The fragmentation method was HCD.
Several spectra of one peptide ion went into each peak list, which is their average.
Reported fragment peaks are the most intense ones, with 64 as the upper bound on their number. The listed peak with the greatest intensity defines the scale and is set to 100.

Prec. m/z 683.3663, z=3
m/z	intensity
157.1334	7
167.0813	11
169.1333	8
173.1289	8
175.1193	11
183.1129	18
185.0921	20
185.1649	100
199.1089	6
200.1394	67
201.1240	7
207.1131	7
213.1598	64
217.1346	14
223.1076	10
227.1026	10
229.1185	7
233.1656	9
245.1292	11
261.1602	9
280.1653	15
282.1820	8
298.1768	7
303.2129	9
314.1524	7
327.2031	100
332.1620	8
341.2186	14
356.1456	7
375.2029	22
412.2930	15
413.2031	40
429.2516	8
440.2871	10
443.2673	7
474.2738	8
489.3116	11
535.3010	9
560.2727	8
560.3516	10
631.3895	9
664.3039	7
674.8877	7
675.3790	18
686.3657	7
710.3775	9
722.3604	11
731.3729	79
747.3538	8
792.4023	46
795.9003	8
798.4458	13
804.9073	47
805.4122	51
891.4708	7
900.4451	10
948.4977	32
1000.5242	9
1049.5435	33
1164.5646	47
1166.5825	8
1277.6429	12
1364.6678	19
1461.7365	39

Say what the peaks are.
167.0813,int(PS-H2O)
173.1289,int(SI-CO)
183.1129,int(SI-H2O)
185.0921,int(PS)
185.1649,a2
201.1240,int(SI)
213.1598,b2
217.1346,int(FP-CO)
229.1185,int(ID)
233.1656,int(IF-CO)
245.1292,int(FP)
261.1602,int(IF)
280.1653,int(PSI-H2O)
298.1768,int(PSI)
303.2129,y2
314.1524,int(FPS-H2O)
327.2031,b3
332.1620,int(FPS)
341.2186,int(LNI)
375.2029,int(NIF)
412.2930,a4
413.2031,int(PSID)
440.2871,b4
489.3116,y4
560.3516,y5
631.3895,y6
722.3604,y14-H2O^2
731.3729,y14^2
792.4023,y7
795.9003,y15-H2O^2
804.9073,y15^2
805.4122,y15^2 isotope
891.4708,y8
948.4977,y9
1049.5435,y10
1164.5646,y11
1277.6429,y12
1461.7365,y14

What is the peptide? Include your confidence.
#1 VLNIFPSIDTGVC(+58.01)AASVRK (firm)